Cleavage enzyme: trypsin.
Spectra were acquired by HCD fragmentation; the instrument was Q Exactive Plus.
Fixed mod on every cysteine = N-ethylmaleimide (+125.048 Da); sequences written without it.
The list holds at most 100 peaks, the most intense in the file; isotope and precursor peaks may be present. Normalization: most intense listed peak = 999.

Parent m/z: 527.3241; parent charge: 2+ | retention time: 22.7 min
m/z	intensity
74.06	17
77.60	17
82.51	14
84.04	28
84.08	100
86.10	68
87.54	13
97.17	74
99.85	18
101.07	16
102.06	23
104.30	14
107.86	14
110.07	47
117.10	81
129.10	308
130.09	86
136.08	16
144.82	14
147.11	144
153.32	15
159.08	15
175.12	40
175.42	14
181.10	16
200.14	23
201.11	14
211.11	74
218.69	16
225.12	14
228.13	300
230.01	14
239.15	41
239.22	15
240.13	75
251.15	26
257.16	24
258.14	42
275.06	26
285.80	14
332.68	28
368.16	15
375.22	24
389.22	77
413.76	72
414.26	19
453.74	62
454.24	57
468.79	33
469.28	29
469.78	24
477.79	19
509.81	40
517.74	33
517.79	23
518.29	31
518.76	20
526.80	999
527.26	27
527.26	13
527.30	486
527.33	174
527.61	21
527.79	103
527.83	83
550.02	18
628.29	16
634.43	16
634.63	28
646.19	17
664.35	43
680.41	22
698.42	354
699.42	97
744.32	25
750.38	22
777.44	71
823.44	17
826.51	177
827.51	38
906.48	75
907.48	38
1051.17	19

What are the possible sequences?
VQKPIVNQK
Match confidence: 0.98
Alternative assignments: nothing close

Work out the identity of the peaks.
  84.04 Q-NH3 immonium
  84.08 K-NH3 immonium
  86.10 L/I immonium
  101.07 Q immonium
  129.10 y1-H2O
  130.09 y1-NH3
  147.11 y1
  200.14 a2
  211.11 b2-NH3
  228.13 b2
  257.16 y2-H2O
  258.14 y2-NH3
  413.76 y7(2+)
  414.26 y7(2+) M+1
  469.28 y8-NH3(2+)
  469.78 y8-NH3(2+) M+1
  477.79 y8(2+)
  527.33 precursor(2+)
  527.83 precursor(2+) M+1
  698.42 y6
  699.42 y6 M+1
  826.51 y7
  827.51 y7 M+1

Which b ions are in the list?
b2.